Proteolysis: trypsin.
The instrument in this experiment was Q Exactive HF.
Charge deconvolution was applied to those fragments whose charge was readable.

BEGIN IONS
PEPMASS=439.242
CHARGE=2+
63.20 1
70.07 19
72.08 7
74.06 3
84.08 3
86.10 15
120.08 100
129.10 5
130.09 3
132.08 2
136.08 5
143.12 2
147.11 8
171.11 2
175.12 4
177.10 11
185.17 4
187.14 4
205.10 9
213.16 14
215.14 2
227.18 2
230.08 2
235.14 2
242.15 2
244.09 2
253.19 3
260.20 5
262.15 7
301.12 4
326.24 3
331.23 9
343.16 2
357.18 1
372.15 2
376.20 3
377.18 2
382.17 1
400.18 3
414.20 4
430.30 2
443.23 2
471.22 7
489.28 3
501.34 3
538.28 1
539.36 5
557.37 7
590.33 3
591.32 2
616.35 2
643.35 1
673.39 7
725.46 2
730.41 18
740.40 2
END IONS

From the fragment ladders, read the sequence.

Converting the precursor at m/z 439.242 (2+) to neutral mass gives 876.469 Da.

y series, C-terminal residue first, counted from water plus a proton (19.018):
y1 147.11: +128.09 = K
y2 260.20: +113.09 = L/I
y3 331.23: +71.03 = A
y4 430.30: +99.07 = V
y5 501.34: +71.04 = A
y7 673.39: +172.05 = perhaps D + G (order unknown)
y8 730.41: +57.02 = G
Remaining mass between the last y ion and MH+: 147.07 = F

From these steps alone: FG[172.05]AVALK. L is written for L/I.

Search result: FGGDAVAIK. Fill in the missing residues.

Gap 172.05 -> GD (172.048)
Calculated mass 876.471 Da; observed 876.469 Da.

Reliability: 0.99
Peaks accounted for:
- y1, 147.11
- y2, 260.20
- y3, 331.23
- y4, 430.30
- y5, 501.34
- y7, 673.39
- y8, 730.41
- b2, 205.10
- y1-H2O, 129.10
- y1-NH3, 130.09
- a2, 177.10
- AV-CO internal, 143.12
- AV internal, 171.11
- GGD internal, 230.08
- AVA internal, 242.15
- GDA internal, 244.09
- GGDA internal, 301.12
- GDAV internal, 343.16
- DAVA internal, 357.18
- imm. V, 72.08
- imm. K-NH3, 84.08
- imm. L/I, 86.10
- imm. F, 120.08